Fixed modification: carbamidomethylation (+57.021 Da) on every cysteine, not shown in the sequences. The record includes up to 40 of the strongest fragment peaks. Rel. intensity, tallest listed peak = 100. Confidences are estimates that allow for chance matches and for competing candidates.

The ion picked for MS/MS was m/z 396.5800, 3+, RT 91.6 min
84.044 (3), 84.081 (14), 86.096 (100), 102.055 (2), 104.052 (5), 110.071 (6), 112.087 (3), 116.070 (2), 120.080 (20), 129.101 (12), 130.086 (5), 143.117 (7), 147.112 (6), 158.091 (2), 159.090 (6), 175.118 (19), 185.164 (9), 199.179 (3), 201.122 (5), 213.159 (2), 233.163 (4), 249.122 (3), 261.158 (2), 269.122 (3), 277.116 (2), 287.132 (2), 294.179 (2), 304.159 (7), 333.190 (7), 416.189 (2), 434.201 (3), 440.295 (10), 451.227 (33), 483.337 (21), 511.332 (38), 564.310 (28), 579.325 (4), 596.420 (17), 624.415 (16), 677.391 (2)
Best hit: RIIGAILFER
Confidence: 99%
Error: -0.4 ppm | Share of listed intensity explained: 77% | Observed mass: 1186.718 Da | Cleavage: one end was not made by the enzyme | Order taken from the database: R1-G4
Ions assigned:
84.04,Imm-E-H2O
86.10,Imm-L/I
102.06,Imm-E
112.09,Imm-R-NH3
120.08,Imm-F
158.09,y1-NH3
175.12,y1
233.16,int. LF-CO
249.12,int. FE-CO
261.16,int. LF
277.12,int. FE
287.13,y2-NH3
304.16,y2
434.20,y3-NH3
440.30,b4
451.23,y3
483.34,a5
511.33,b5
564.31,y4
596.42,a6
624.42,b6
677.39,y5

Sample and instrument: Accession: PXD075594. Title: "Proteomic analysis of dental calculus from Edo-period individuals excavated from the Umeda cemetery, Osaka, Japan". Protein digestion was performed with trypsin. MS/MS on Q Exactive Plus, fragmentation by HCD.